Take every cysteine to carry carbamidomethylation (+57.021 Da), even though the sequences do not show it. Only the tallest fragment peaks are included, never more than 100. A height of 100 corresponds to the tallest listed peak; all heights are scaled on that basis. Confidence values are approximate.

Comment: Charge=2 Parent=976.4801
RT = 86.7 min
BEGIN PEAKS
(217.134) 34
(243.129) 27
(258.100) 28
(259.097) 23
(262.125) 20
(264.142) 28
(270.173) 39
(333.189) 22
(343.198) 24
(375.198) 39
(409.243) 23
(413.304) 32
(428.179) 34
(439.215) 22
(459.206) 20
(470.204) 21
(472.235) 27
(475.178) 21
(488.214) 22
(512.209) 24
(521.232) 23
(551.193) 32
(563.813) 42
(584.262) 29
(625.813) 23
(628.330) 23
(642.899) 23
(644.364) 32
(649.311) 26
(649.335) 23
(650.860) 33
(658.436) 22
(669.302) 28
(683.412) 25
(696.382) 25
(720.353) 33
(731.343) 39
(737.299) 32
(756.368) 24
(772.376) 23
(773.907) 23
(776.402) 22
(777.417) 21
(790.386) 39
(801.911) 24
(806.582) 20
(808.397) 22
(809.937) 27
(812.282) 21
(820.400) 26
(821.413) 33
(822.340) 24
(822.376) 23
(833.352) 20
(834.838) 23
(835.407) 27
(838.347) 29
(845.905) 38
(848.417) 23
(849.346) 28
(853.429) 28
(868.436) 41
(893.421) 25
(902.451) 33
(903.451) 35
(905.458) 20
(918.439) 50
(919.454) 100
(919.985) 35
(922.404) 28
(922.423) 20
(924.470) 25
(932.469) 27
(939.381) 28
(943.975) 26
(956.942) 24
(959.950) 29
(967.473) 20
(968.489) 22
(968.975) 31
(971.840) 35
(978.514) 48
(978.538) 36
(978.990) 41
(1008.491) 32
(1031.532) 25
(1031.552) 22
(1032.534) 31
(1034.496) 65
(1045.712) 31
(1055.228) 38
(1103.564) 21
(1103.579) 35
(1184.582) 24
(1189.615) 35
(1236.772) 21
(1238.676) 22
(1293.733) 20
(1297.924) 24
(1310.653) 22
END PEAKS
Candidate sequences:
* ISEEEYVALGSFFFWK (prob. 0.90)
Elemental formula: C96H130N18O26 | Monoisotopic mass: 1950.9404 Da | Precursor error: +2.7 ppm | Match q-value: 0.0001 | Protein's organism: Homo sapiens
Ion assignments:
333.189 y2
459.206 b4
918.439 y7
967.473 parent-H2O++
1031.532 y8
1032.534 y8 isotope
1034.496 b9
1184.582 y10-NH3

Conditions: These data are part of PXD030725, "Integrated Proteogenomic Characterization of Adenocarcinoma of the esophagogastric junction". Origin (species): Homo sapiens. Conditions of this sample: material: esophagogastric junction tissue. The protease used was trypsin. Acquisition was done on autoflex.